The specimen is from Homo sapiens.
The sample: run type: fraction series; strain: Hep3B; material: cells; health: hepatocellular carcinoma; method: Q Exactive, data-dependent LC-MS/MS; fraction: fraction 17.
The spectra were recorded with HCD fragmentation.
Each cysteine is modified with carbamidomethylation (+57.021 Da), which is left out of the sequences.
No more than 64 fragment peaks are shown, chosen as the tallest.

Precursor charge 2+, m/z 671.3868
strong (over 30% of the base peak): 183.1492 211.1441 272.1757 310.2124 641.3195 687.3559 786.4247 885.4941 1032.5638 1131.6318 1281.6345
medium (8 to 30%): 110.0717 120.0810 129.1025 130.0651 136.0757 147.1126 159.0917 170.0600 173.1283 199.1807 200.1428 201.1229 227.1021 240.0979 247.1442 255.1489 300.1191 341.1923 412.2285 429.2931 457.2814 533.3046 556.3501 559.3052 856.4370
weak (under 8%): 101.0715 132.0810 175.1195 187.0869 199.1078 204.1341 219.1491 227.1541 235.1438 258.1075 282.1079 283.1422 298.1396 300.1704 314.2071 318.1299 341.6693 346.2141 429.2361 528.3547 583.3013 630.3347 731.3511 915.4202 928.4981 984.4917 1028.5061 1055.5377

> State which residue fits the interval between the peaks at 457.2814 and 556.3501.
A difference of 99.0687 is observed; it matches valine (V), residue mass 99.0684.

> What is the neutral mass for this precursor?
1340.759 Da, the result of (m/z minus 1.00728) times 2.

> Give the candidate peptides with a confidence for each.
1. PIVFVVGAFAHGK	firm

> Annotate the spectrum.
110.0717 (imm. H); 120.0810 (imm. F); 129.1025 (y1-H2O); 147.1126 (y1); 183.1492 (a2); 204.1341 (y2); 211.1441 (b2); 219.1491 (VF-CO internal); 247.1442 (VF internal); 310.2124 (b3); 341.1923 (y3); 346.2141 (VFV internal); 412.2285 (y4); 457.2814 (b4); 528.3547 (a5); 556.3501 (b5); 630.3347 (y6); 687.3559 (y7); 786.4247 (y8); 885.4941 (y9); 1032.5638 (y10); 1131.6318 (y11)

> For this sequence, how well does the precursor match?
Theory gives m/z 671.3875; the error is then -1.1 ppm.

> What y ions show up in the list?
y1, y2, y3, y4, y6, y7, y8, y9, y10 and y11.

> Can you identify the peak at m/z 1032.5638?
For m/z 1032.5638, the assignment is y10: the last 10 residues (FVVGAFAHGK), charge 1+.

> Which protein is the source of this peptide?
Ribosomal RNA small subunit methyltransferase NEP1 (EMG1, Q92979), residues 195 to 207.